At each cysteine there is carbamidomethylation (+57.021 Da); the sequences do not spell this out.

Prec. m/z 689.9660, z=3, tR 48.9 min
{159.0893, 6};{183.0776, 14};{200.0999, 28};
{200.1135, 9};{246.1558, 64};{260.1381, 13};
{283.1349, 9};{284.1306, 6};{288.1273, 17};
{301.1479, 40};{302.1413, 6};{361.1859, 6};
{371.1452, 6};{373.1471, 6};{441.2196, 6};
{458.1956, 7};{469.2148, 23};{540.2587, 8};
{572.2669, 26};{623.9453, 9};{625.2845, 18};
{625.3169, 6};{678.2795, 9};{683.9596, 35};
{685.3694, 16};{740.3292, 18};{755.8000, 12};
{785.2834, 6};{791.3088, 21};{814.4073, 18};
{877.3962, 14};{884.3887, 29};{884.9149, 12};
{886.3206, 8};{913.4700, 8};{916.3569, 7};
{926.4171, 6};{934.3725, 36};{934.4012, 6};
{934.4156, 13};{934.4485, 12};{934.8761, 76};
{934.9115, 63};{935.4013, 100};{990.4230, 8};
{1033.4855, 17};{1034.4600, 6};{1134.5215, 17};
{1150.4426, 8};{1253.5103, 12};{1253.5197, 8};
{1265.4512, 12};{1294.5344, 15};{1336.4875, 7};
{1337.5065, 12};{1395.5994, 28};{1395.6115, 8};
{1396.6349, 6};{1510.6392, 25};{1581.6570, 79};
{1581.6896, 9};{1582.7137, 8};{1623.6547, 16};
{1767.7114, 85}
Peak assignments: 159.0893 is imm W, 183.0776 is b2-NH3+, 200.0999 is b2+, 246.1558 is y2+, 283.1349 is b3-H2O+, 301.1479 is b3+, 361.1859 is y3+, 469.2148 is b4-H2O+, 540.2587 is b5-H2O+, 625.2845 is y5+, 683.9596 is p-H2O+++, 740.3292 is y6+, 755.8000 is y13++, 877.3962 is y7+, 884.3887 is y15++, 916.3569 is b8-H2O+, 934.3725 is b8+, 934.4012 is y8+, 934.9115 is y16++, 990.4230 is y17-NH3++, 1033.4855 is y9+, 1134.5215 is y10+, 1294.5344 is y11+, 1395.5994 is y12+, 1510.6392 is y13+, 1581.6570 is y14+, 1767.7114 is y15+
Assignment: AQTWADTCTVGHDTYDAR 0.99
Modified residues: only the fixed ones; Calculated mass: 2066.8752 Da; Intensity explained: 57%; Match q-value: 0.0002; Protein match: Glioma pathogenesis protein 1 (D915_007121, A0A4E0RYW8); Position in protein: 107-124

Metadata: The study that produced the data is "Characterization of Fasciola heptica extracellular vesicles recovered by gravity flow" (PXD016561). Source species: Fasciola hepatica. Experimental condition: material: extracellular vesicles from excretory-secretory products; time: adult stage, 5 h culture; extract: gravity flow dialysis isolation. Proteins were subjected to digestion with trypsin.